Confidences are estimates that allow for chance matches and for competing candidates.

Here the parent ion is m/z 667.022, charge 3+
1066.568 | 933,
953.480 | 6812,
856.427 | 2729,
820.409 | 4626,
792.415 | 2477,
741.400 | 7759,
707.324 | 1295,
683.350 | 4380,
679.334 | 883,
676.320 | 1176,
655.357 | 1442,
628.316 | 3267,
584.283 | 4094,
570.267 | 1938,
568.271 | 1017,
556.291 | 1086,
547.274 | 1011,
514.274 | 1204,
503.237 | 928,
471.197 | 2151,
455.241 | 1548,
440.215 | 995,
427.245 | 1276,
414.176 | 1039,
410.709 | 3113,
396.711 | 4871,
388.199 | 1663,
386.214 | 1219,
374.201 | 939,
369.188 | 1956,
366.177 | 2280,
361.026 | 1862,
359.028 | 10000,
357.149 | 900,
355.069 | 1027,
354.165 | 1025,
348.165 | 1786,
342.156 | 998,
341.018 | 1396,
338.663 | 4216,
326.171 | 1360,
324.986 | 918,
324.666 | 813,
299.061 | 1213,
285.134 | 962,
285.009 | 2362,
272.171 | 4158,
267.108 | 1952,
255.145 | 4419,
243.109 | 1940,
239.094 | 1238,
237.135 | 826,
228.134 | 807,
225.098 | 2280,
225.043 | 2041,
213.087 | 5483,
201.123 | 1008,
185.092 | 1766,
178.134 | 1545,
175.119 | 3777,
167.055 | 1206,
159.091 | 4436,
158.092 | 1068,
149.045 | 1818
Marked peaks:
y1 +R: 175.119
y2 +P: 272.171
y3 +N: 386.214
y4 +Q: 514.274
y5 +N: 628.316
y6 +I: 741.400
y7 +D: 856.427
y8 +P: 953.480
y9 +L: 1066.568
b4: 455.241
b5 +E: 584.283
b6 +V: 683.350
b7 +H: 820.409
b7++: 410.709
y1-NH3: 158.092
y2-NH3: 255.145
y3-NH3: 369.188
a4: 427.245
a5: 556.291
a6: 655.357
a7: 792.415
internal LPD: 326.171
internal GFH: 342.156
internal HEV-H2O: 348.165
internal NQN: 357.149
internal HEV: 366.177
internal FHE: 414.176
internal PDIN: 440.215
internal GFHE: 471.197
internal HEVH: 503.237
internal PDINQ: 568.271
Shortlist:
1. LGFHEVHILPDINQNPR | 0.99
Modifications: none; Elemental formula: C90H139N27O25; Matched intensity: 53%; Backbone bonds with an ion: 13 of 16; From protein: Solute carrier family 12 member 3 (SLC12A3, P55017); Species: Homo sapiens; Residues whose order the peaks leave open: L1-H4

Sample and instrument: This sample is of Homo sapiens origin. Recorded for this sample: material: urinary exosomes. The protease here was trypsin. Fragmentation technique: HCD.